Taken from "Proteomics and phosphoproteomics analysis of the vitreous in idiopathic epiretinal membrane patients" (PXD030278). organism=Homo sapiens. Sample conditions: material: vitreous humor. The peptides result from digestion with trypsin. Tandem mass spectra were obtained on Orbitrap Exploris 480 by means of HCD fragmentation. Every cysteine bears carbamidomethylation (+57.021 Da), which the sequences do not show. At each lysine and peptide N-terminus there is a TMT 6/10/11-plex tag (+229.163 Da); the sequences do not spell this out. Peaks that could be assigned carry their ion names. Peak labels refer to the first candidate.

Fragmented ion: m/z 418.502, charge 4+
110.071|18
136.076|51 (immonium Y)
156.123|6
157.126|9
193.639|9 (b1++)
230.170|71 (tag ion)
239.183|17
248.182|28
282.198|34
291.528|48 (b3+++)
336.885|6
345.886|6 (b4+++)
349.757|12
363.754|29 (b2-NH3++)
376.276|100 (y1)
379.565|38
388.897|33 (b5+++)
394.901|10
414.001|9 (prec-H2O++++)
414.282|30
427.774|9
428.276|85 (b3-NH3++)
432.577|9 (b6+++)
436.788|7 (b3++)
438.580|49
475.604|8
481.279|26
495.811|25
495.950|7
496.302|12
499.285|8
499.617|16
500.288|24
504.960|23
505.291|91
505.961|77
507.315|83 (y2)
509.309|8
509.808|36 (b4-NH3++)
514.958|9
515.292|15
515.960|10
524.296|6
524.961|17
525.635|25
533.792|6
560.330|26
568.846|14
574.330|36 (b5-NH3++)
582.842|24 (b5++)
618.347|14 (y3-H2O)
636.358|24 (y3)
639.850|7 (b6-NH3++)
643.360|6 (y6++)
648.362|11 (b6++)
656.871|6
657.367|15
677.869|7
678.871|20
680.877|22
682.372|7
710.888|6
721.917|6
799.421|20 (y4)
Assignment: RKEYEMK [98%]
Modified residues: only the fixed ones; Formula: C66[13C]12H130N15[15N]3O19S; Theoretical neutral mass: 1669.9794 Da